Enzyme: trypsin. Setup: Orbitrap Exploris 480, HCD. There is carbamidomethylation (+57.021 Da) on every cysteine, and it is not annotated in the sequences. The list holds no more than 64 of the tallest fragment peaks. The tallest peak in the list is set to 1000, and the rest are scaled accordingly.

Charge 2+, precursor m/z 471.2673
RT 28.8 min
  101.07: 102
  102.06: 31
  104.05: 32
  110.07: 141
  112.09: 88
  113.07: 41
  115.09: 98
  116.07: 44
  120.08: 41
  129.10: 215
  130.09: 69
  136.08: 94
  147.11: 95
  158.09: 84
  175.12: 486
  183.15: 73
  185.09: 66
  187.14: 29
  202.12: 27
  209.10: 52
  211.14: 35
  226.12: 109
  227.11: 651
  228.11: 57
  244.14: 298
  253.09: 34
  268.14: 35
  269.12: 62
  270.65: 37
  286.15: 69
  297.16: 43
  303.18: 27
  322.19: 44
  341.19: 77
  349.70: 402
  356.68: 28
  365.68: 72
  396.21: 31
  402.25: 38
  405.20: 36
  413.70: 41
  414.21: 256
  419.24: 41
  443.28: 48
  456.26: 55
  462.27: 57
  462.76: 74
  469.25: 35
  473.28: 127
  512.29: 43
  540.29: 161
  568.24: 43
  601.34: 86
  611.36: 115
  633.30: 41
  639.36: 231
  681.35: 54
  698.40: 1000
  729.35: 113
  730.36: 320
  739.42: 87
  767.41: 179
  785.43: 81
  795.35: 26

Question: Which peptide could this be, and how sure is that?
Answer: SRPQAVQR
Estimated confidence: 99%

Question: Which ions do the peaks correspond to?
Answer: 698.40 [y6]; 227.11 [b2-NH3]; 175.12 [y1]; 349.70 [y6^2]; 244.14 [b2]; 639.36 [b6]; 767.41 [b7]; 540.29 [b5]; 473.28 [y4]; 611.36 [a6]; 226.12 [int PQ]; 101.07 [immonium Q]; 112.09 [immonium R-NH3]; 739.42 [a7]; 601.34 [y5]; 158.09 [y1-NH3]; 462.76 [precursor-NH3^2]; 286.15 [y2-NH3]; 462.27 [precursor-H2O^2]; 228.11 [b2-NH3+i]; 512.29 [a5]; 297.16 [int PQA]; 419.24 [y7-NH3^2]; 402.25 [y3]; 270.65 [b5^2]; 469.25 [b4]; 303.18 [y2]

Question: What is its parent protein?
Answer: 40S ribosomal protein S26 (RpS26, Q5UAL7), residues 107 to 114.

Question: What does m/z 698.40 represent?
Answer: m/z 698.40: y6, the last 6 residues (PQAVQR), charge 1+.